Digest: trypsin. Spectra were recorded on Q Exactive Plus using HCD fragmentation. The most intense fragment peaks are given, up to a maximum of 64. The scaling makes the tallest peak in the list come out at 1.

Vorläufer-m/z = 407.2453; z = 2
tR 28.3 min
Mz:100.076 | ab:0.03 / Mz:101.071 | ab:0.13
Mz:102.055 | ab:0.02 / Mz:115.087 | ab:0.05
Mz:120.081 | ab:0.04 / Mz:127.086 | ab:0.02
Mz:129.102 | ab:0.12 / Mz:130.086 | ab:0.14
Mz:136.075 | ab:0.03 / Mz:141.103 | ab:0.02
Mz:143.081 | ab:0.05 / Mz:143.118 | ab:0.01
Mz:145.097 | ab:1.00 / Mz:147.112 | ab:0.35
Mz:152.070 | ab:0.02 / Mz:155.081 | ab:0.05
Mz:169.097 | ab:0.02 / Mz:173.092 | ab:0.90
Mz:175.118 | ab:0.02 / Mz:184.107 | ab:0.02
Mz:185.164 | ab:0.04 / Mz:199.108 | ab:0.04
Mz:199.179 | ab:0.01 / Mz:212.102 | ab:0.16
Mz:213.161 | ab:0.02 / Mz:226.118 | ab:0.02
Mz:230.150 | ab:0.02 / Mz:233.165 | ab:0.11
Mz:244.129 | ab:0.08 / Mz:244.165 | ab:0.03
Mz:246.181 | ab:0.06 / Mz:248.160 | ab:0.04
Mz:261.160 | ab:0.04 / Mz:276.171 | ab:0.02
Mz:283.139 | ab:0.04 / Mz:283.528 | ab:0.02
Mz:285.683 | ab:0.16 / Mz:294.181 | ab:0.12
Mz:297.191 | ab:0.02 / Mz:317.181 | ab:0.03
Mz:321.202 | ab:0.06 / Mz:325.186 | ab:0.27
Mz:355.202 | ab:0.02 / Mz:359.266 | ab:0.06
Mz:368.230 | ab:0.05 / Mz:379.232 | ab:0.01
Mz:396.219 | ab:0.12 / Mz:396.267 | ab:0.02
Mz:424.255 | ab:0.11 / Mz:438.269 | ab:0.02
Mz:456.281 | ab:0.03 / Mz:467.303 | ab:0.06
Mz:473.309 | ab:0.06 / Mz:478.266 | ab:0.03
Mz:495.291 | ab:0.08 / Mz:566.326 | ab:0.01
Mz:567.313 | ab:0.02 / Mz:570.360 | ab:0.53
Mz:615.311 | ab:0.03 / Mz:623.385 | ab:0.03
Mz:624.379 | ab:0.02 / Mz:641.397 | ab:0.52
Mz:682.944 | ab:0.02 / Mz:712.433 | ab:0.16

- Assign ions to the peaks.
  * 145.10 = a2
* 173.09 = b2
* 570.36 = y5
* 641.40 = y6
* 147.11 = y1
* 325.19 = internal-PNL
* 285.68 = y5 2+
* 212.10 = internal-PN
* 712.43 = y7
* 130.09 = y1-NH3
* 129.10 = y1-H2O
* 424.26 = internal-PNLV
* 244.13 = b3
* 473.31 = y4
* 359.27 = y3
* 321.20 = y6 2+
* 246.18 = y2
* 155.08 = b2-H2O
* 143.08 = internal-AA
* 115.09 = internal-AA-CO
* 283.14 = internal-APN
* 185.16 = internal-LV-CO
* 456.28 = y4-NH3
* 169.10 = internal-AP
* 184.11 = internal-PN-CO
* 213.16 = internal-LV
* 226.12 = b3-H2O
* 141.10 = internal-AP-CO

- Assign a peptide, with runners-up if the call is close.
  TAAPNLVK 0.99

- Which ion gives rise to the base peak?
  That peak, m/z 145.097, is a2: the first 2 residues (TA), charge 1+, minus CO.

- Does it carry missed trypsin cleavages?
  Missed sites: 0.